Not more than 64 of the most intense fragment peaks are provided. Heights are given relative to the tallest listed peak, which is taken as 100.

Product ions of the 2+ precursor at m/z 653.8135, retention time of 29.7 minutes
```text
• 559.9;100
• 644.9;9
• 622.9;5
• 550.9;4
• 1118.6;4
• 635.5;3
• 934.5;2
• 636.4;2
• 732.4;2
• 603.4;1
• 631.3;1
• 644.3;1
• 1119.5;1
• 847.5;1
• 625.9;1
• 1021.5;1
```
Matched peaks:
631.3	y(5)
1118.6	y(10)
559.9	y(10)²⁺
550.9	y(10)-H2O²⁺
644.9	p-H2O²⁺
1119.5	y(10) M+1
Interpretation: TSPSSDTDLLDR (prob. 99%)
Mods: none
Molecular formula: C52H87N15O24
Monoisotopic mass: 1305.6048 Da
Precursor error: +5.8 ppm
Backbone bonds with an ion: 2 of 11
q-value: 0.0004
Cleavage: one end was not made by the enzyme
Order not shown by the fragments: T1-S2, P3-T7, D8-R12

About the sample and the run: The sample: run type: standard; material: synthetic tryptic peptide pool. Tandem mass spectra were obtained on Orbitrap Fusion ETD by means of CID fragmentation. Fragment masses are of low resolution, good to about 0.5 m/z. Origin: chemical peptide synthesis.